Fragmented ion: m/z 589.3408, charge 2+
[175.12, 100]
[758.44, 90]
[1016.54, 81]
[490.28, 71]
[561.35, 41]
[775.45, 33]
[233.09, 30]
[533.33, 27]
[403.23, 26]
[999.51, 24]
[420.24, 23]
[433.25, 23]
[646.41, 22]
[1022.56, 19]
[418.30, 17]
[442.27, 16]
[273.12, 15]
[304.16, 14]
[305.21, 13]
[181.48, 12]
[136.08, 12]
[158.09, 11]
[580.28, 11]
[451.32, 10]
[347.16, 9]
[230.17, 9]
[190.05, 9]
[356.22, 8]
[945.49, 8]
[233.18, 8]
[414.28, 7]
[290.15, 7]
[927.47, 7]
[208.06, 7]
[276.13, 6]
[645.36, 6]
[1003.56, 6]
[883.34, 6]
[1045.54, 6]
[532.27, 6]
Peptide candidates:
* [TMTpro]-DLLEIDR [99%]
Modified residues: a TMTpro tag on the N-terminus; Calculated mass: 1176.6675 Da; Precursor error: -0.4 ppm; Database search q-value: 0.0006
Explained peaks:
ion	m/z
y1	175.12
y2	290.15
y3	403.23
y4	532.27
y5	645.36
y6	758.44
b1	420.24
b2	533.33
b3	646.41
b4	775.45
b6	1003.56
y1-NH3	158.09
y2-NH3	273.12
int. LLE	356.22
tag ion	305.21

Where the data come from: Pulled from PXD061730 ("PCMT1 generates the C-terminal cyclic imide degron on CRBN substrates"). The study covers Homo sapiens and Mus musculus. Experimental condition: run type: fraction series; material: hippocampus; tmt channels: wild type and Crbn knockout mice (4 each); fraction: 14. The protease here was trypsin. MS instrument: Orbitrap Eclipse | fragmentation: HCD.